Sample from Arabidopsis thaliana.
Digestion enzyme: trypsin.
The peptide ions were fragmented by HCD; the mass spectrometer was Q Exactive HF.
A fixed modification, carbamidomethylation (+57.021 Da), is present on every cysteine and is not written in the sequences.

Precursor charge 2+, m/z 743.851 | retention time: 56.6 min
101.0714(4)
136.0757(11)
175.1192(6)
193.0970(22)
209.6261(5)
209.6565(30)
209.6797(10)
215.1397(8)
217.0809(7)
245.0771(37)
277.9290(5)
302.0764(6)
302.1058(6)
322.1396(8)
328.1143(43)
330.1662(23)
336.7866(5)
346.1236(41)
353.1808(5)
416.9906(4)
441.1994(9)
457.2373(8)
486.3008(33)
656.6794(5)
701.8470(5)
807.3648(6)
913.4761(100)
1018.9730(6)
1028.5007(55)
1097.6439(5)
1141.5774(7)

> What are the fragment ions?
y1 +R 175.1192, y4 +PIT 486.3008, y8 913.4761, y8 2+ 457.2373, y9 +D 1028.5007, y10 +L 1141.5774, b2 +DE 245.0771, b3 +T 346.1236, b3-H2O 328.1143, b4-H2O 441.1994, a2 217.0809, internal TL 215.1397, internal TLD 330.1662

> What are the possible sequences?
DETLDPTNDPITR
Match probability: 0.99
Other candidates: nothing close